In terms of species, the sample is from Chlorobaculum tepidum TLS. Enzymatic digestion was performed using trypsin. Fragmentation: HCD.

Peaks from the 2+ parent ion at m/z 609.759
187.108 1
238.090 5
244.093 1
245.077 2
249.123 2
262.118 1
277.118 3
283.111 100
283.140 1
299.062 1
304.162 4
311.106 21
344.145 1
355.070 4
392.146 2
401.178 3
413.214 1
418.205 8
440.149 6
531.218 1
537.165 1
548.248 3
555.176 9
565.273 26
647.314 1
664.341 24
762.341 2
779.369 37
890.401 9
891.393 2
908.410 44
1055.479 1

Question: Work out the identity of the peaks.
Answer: y2 +ER at 304.162 | y3 +N at 418.205 | y4 +F at 565.273 | y4²⁺ at 283.140 | y5 +V at 664.341 | y6 +D at 779.369 | y7 +E at 908.410 | y8 +F at 1055.479 | b2 +M[+31.9898]F at 311.106 | b3 +E at 440.149 | b4 +D at 555.176 | y3-NH3 at 401.178 | y4-NH3 at 548.248 | y5-NH3 at 647.314 | y6-NH3 at 762.341 | y7-H2O at 890.401 | y7-NH3 at 891.393 | b4-H2O at 537.165 | a2 at 283.111 | int NE at 244.093 | int ED at 245.077 | int FE-CO at 249.123 | int FN at 262.118 | int FE at 277.118 | int EDV at 344.145 | int FED at 392.146

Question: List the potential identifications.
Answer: M[+31.9898]FEDVFNER - 0.90

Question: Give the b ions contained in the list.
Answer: b2, b3 and b4.

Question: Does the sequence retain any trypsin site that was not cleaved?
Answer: Missed cleavages: none.